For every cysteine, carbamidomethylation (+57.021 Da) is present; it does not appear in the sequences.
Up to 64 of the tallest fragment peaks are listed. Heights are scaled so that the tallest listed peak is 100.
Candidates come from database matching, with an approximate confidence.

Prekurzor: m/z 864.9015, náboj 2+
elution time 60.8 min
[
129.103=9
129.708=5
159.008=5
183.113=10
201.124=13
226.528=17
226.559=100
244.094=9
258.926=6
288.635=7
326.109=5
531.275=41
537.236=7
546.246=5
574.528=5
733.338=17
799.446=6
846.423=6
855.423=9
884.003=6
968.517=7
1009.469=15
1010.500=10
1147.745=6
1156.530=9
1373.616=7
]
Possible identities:
1. EVQDTFYLSDPAESK (0.90)
Chemical formula: C76H113N17O29
Mass error: -0.3 ppm
Bond coverage: 5 of 14
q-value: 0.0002
From protein: phenylalanine--tRNA ligase (FOMPIDRAFT_1026494, S8DIW0)
Location: 279-293
Measured neutral mass: 1727.788 Da
Peaks accounted for:
[
129.103=9 "y1-18"
129.708=5 "?"
159.008=5 "?"
183.113=10 "?"
201.124=13 "a2"
226.528=17 "?"
226.559=100 "?"
244.094=9 "?"
258.926=6 "?"
288.635=7 "?"
326.109=5 "?"
531.275=41 "y5"
537.236=7 "?"
546.246=5 "?"
574.528=5 "?"
733.338=17 "y7"
799.446=6 "?"
846.423=6 "y8"
855.423=9 "?"
884.003=6 "?"
968.517=7 "?"
1009.469=15 "y9"
1010.500=10 "?"
1147.745=6 "?"
1156.530=9 "y10"
1373.616=7 "?"
]

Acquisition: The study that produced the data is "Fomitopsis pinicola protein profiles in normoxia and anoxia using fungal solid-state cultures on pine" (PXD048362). Organism: Fomitopsis pinicola. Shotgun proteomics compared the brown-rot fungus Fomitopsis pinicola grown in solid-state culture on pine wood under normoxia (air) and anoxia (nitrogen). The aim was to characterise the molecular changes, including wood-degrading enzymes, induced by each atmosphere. enzyme=trypsin. Instrument for these spectra: Orbitrap Exploris 480.